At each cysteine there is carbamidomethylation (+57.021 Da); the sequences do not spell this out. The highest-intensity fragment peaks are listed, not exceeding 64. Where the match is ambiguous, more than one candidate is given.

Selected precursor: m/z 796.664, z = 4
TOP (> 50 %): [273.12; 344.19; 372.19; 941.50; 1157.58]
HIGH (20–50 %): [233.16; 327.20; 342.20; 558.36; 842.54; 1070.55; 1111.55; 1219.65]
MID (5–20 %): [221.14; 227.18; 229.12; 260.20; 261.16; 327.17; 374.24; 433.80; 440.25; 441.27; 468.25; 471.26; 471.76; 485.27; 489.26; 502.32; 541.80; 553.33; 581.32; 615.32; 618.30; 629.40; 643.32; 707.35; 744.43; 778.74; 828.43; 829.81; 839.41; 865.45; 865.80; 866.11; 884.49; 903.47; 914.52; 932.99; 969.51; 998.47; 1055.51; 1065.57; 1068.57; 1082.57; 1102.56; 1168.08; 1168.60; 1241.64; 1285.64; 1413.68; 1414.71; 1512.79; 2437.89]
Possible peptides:
  NIVISGVSNTPGAITSTNYPTQYAVFNNIK, probability 30%
  another sequence or form, probability 70%
Fragment matches: 260.20 = y2 +IK | 374.24 = y3 +N | 327.20 = b3 +NIV | 884.49 = b9 | 1082.57 = b11 +TP | 471.26 = y4-17 | 1065.57 = b11-17

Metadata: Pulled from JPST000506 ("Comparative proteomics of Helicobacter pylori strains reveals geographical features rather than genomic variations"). Experimental condition: organism: Helicobacter pylori. Digestion was done with trypsin.